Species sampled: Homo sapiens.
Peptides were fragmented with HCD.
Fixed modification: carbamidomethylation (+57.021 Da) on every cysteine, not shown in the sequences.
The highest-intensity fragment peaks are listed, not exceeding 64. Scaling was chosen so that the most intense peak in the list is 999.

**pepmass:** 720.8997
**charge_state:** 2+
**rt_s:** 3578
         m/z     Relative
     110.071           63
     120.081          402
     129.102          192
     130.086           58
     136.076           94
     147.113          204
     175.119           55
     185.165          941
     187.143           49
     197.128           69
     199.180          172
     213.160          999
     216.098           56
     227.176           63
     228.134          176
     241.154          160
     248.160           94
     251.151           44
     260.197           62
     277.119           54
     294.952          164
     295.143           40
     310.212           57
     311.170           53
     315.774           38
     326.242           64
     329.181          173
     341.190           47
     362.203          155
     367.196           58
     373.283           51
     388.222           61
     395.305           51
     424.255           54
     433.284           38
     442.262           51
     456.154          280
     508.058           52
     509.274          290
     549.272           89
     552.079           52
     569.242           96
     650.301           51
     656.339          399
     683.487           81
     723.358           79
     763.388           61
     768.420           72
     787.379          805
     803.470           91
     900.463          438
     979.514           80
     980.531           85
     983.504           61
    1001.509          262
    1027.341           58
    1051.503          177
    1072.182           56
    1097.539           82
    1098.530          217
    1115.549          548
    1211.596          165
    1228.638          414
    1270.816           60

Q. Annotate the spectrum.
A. 147.113: y1 +K; 248.160: y2 +T; 362.203: y3 +N; 509.274: y4 +F; 656.339: y5 +F; 787.379: y6 +M; 900.463: y7 +L; 1001.509: y8 +T; 1115.549: y9 +N; 1228.638: y10 +L; 213.160: b2 +VL; 326.242: b3 +L; 129.102: y1-H2O; 130.086: y1-NH3; 983.504: y8-H2O; 1097.539: y9-H2O; 1098.530: y9-NH3; 549.272: y9-H2O^2; 185.165: a2; 199.180: internal LL-CO; 216.098: internal NT; 227.176: internal LL; 228.134: internal LN; 295.143: internal FF; 311.170: internal LNT-H2O; 329.181: internal LNT; 442.262: internal LLNT; 120.081: immonium F

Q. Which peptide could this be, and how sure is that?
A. VLLNTLMFFNTK
Estimated probability: 99%
Could also be: n/a

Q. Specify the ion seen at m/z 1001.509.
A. m/z 1001.509: y8, the last 8 residues (TLMFFNTK), charge 1+.

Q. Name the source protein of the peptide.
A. Zinc finger MYM-type protein 3 (ZMYM3, Q14202), residues 1207 to 1218.